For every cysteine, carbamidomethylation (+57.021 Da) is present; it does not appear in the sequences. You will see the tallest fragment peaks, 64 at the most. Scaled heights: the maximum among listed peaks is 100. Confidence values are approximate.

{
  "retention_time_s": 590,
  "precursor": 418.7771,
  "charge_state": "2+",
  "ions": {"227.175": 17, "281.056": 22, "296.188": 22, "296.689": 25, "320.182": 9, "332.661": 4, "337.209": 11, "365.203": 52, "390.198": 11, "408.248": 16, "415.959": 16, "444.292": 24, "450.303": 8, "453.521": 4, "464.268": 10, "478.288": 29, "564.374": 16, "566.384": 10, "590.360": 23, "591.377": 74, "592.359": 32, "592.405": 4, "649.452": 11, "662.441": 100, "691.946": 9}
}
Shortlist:
1. ARHILVK - 45%
2. something unlisted - 55%
Neutral mass: 835.540 Da
Fragment ions:
- b5 2+, 296.188
- y5-NH3 2+, 296.689
- a3, 337.209
- b3, 365.203
- b4, 478.288
- b5, 591.377

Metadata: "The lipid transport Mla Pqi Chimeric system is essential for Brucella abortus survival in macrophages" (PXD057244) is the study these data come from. Sample from Brucella abortus. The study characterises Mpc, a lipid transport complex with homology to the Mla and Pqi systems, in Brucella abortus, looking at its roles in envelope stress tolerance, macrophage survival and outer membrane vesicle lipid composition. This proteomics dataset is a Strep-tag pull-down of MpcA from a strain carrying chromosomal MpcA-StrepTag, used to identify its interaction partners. Experimental condition: material: cell lysate; extract: Strep-tag affinity pull-down of MpcA (MagStrep XT beads). For digestion, trypsin was used. Instrument: timsTOF Pro.